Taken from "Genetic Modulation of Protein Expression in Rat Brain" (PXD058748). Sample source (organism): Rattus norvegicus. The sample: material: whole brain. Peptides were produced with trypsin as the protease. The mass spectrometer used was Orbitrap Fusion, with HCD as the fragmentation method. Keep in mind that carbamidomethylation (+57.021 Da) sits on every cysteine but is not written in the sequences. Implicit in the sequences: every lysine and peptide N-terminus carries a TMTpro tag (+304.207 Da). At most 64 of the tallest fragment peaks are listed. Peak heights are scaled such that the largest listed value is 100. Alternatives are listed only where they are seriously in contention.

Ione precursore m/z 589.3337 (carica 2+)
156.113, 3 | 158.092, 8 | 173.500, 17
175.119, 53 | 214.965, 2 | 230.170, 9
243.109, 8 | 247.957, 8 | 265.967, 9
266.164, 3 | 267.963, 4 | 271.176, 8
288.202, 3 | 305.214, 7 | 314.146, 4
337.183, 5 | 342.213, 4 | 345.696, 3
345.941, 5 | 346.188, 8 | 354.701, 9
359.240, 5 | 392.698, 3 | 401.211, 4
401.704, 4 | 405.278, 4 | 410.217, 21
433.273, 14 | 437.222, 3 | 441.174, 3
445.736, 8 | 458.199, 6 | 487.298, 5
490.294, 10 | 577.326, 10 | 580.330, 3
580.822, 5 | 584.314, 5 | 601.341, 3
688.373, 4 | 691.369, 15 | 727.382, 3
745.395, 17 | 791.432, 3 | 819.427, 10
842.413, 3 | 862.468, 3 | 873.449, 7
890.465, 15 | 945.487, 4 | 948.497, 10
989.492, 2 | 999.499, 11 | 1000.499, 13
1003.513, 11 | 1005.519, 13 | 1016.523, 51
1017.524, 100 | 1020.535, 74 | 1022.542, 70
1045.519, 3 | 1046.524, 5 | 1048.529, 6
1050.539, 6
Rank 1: QGSNQAIR
Posterior probability: 99%
Other possibilities: none found
PTMs: only the fixed ones | Chemical formula: C42[13C]7H85N15[15N]2O16 | Monoisotopic mass: 1176.6536 Da | Precursor error: -0.6 ppm | Matched intensity: 29% | Cleavages seen: 7 of 7 | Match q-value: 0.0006 | Species: Rattus norvegicus | Stretches of unproven order: none
Identified fragments: 158.09 is y1-NH3, 175.12 is y1, 271.18 is y2-NH3, 288.20 is y2, 305.21 is whole tag, 314.15 is int. NQA, 342.21 is y3-NH3, 359.24 is y3, 405.28 is a1, 433.27 is b1, 487.30 is y4, 490.29 is b2, 577.33 is b3, 580.33 is precursor-H2O++, 580.82 is precursor-NH3++, 584.31 is y5-NH3, 601.34 is y5, 688.37 is y6, 691.37 is b4, 727.38 is y7-H2O, 745.40 is y7, 791.43 is a5, 819.43 is b5, 862.47 is a6, 890.47 is b6